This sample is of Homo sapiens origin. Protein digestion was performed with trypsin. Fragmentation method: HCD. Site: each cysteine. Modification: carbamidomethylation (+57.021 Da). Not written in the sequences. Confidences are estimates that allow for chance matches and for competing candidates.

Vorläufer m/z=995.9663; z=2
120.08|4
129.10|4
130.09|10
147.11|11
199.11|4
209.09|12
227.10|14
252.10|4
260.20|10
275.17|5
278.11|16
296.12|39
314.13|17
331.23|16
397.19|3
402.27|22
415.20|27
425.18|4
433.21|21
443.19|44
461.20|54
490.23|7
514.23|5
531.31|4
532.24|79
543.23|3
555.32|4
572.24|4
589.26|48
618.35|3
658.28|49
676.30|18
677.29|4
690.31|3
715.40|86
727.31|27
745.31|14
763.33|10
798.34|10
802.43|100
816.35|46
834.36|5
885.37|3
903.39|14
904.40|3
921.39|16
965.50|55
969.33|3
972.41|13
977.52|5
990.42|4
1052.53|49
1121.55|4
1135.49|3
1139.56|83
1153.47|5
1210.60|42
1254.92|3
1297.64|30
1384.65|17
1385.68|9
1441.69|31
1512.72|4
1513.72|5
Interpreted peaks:
| m/z | ion |
|---|---|
| 120.08 | immonium F |
| 129.10 | y1-H2O |
| 130.09 | y1-NH3 |
| 147.11 | y1 |
| 227.10 | b2-H2O |
| 260.20 | y2 |
| 314.13 | b3-H2O |
| 331.23 | y3 |
| 402.27 | y4 |
| 461.20 | b4-H2O |
| 531.31 | y5 |
| 532.24 | b5-H2O |
| 589.26 | b6-H2O |
| 618.35 | y6 |
| 676.30 | b7-H2O |
| 715.40 | y7 |
| 763.33 | b8-H2O |
| 802.43 | y8 |
| 834.36 | b9-H2O |
| 921.39 | b10-H2O |
| 965.50 | y9 |
| 1052.53 | y10 |
| 1121.55 | y11-H2O |
| 1139.56 | y11 |
| 1210.60 | y12 |
| 1297.64 | y13 |
| 1384.65 | y14 |
| 1441.69 | y15 |
| 1512.72 | y16 |
| 1513.72 | y16 13C |
Sequence: [Acetyl]-TTSFAGSSASSYSPSEAALK, probability 99%
Calculated mass: 1989.9167 Da
Precursor mass error: +0.7 ppm
Share of listed intensity explained: 67%
Protein match: Mucin-20 (MUC20, Q8N307)
Protein positions: 563-582
Organism: Homo sapiens
Neutral mass: 1989.918 Da
Stretches of unproven order: T1-F4